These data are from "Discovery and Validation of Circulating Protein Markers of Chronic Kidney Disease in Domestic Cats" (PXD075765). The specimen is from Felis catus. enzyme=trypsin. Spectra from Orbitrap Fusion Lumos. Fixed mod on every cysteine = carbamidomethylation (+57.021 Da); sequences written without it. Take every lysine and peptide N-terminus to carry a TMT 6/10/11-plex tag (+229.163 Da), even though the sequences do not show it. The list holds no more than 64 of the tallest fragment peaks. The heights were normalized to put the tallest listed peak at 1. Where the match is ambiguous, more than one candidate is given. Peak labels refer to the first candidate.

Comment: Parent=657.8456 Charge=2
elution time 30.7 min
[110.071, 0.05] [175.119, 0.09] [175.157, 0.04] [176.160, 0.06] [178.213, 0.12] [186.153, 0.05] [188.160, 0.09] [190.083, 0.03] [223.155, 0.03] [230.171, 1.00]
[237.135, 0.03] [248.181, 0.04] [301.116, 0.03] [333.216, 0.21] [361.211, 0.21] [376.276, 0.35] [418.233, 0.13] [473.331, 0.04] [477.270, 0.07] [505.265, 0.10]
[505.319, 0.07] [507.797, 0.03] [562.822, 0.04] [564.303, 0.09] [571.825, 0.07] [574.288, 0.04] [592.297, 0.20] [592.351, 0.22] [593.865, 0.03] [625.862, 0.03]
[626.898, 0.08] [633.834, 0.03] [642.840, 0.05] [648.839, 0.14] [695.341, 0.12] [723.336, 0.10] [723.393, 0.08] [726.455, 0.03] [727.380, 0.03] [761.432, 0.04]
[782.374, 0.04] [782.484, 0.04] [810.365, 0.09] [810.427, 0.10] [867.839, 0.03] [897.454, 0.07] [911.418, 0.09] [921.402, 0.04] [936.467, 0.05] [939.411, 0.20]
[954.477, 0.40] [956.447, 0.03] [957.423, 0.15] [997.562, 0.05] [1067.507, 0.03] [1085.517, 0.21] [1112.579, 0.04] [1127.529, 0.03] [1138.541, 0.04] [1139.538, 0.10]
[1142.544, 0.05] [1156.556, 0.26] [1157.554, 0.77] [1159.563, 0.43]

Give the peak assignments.
230.17 whole tag
333.22 a1
361.21 b1
376.28 y1
418.23 b2
477.27 a3
505.27 b3
505.32 y2
564.30 a4
574.29 b4-H2O
592.30 b4
592.35 y3
648.84 precursor-H2O++
695.34 a5
723.34 b5
723.39 y4
782.37 a6
810.37 b6
810.43 y5
897.45 y6
911.42 a7
921.40 b7-H2O
936.47 y7-H2O
939.41 b7
954.48 y7

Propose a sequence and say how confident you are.
#1 MGSSMSEK - 99%

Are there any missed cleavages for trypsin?
It has none.

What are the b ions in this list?
b1, b2, b3, b4, b5, b6 and b7.

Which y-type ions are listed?
y1, y2, y3, y4, y5, y6 and y7.